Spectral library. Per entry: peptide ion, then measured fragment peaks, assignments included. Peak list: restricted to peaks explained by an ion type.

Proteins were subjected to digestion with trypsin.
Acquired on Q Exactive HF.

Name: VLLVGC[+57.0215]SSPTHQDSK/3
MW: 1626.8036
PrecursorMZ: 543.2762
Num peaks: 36
129.102 15 y1-H2O
130.086 3 y1-NH3
133.043 4 immonium C(cam)
147.113 7 y1
185.165 100 a2
199.180 10 internal LL-CO
213.159 72 b2
216.134 4 y2-H2O
218.059 6 internal GC[+57.0215]
227.175 9 internal LL
234.144 31 y2
270.181 4 internal LVG
317.127 5 internal VGC[+57.0215]
326.243 16 b3
349.171 6 y3
406.697 3 y7(2+)
464.224 3 internal PTHQ
477.229 8 y4
493.730 5 y9(2+)
510.252 5 y14(3+)
573.744 7 y10(2+)
579.252 3 internal PTHQD
593.252 4 y11-H2O(2+)
602.256 71 y11(2+)
614.288 9 y5
642.784 5 y12-H2O(2+)
651.790 45 y12(2+)
666.282 3 internal PTHQDS
708.331 40 y13(2+)
764.873 5 y14(2+)
812.387 37 y7
899.420 20 y8
968.446 3 y9-H2O
986.452 26 y9
1146.486 4 y10
1203.504 30 y11
P(correct): 0.99

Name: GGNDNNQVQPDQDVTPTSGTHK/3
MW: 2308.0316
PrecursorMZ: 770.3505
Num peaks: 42
213.087 13 internal PD
228.135 6 internal QV
229.093 5 b3
243.109 4 internal NQ
244.093 5 internal DQ
284.172 6 y2
341.146 16 internal QPD
344.121 10 b4
364.190 27 y7(2+)
414.714 16 y8(2+)
442.241 7 y4
456.173 44 internal PDQD
529.273 11 y5
555.178 9 b6-NH3
555.241 14 internal PDQDV
572.207 6 b6
581.269 6 internal PTSGTH
585.792 6 y11(2+)
630.321 10 y6
656.290 14 internal PDQDVT
682.825 9 y13-H2O(2+)
683.241 21 b7-NH3
683.327 13 y13-H2O(2+)+i
691.831 65 y13(2+)
700.267 7 b7
709.363 11 y7-H2O
727.373 100 y7
746.855 24 y14-H2O(2+)
747.352 37 y14-NH3(2+)
755.861 5 y14(2+)
781.320 4 b8-H2O
782.307 23 b8-NH3
799.333 13 b8
810.409 5 y8-H2O
828.421 75 y8
910.365 23 b9-NH3
927.391 20 b9
927.489 18 y9
1042.514 21 y10
1153.549 8 y11-NH3
1170.575 4 y11
1382.665 21 y13
P(correct): 0.99